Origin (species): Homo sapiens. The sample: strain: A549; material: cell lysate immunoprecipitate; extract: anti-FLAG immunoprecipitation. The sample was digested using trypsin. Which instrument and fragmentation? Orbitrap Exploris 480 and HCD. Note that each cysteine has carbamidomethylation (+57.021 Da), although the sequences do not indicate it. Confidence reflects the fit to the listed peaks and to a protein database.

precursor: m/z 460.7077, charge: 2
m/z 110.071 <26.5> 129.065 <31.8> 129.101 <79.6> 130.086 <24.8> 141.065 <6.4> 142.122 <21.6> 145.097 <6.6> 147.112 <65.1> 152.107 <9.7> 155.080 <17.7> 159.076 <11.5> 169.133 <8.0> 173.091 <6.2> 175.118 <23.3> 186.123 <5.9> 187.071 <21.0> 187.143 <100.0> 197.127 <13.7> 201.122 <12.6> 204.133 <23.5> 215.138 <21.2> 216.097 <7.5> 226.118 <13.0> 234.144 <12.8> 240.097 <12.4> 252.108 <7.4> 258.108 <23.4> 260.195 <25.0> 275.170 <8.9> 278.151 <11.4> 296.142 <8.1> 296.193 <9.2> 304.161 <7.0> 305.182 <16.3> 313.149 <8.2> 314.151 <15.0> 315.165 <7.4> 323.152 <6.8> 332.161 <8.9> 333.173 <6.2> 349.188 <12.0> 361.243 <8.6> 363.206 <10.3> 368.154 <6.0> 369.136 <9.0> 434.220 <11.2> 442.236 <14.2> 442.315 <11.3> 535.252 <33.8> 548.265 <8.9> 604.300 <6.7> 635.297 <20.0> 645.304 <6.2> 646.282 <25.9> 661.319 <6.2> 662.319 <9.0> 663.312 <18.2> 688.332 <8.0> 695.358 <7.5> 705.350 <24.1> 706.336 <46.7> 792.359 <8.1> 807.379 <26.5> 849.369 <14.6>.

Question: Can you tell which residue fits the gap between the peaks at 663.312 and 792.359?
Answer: Subtraction gives 129.047, which matches the residue mass of glutamate (E) (129.043).

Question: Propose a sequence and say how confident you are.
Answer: {"AGEQGEAMK": "almost certain"}

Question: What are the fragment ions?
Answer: 129.07 (b2) | 129.10 (y1-18) | 130.09 (y1-17) | 147.11 (y1) | 240.10 (b3-18) | 258.11 (b3) | 278.15 (y2) | 323.15 (y6-18^2) | 332.16 (y6^2) | 349.19 (y3) | 368.15 (b4-18) | 369.14 (b4-17) | 535.25 (y5) | 645.30 (y6-18) | 646.28 (y6-17) | 663.31 (y6) | 792.36 (y7) | 849.37 (y8)

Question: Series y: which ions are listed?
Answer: y1, y2, y3, y5, y6, y7 and y8.

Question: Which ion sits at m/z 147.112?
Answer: Identity of m/z 147.112: y1 - the last residue (K), charge 1+.